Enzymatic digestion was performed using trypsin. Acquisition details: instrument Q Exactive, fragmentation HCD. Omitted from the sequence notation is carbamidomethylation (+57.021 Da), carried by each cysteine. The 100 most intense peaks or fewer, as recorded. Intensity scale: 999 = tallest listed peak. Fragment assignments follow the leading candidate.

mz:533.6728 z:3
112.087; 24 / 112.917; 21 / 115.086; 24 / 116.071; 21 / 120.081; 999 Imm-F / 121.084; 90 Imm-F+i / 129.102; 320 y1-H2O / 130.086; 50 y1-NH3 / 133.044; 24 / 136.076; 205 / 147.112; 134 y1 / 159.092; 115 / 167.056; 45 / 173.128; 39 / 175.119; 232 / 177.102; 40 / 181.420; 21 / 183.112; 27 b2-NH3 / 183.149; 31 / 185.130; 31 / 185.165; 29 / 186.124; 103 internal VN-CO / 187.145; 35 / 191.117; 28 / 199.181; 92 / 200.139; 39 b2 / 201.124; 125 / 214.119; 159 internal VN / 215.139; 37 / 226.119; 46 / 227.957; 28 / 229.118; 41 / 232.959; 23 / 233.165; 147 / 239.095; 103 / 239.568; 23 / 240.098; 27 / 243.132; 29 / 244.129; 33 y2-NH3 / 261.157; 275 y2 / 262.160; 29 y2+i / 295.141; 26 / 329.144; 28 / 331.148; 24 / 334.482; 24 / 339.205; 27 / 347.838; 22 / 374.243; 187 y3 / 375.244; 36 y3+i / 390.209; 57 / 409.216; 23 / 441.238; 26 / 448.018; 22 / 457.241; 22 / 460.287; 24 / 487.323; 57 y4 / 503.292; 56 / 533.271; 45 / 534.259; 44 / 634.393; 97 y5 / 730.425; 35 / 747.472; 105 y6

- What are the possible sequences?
  AKVNVNLLIFLLNK (confident, 99%)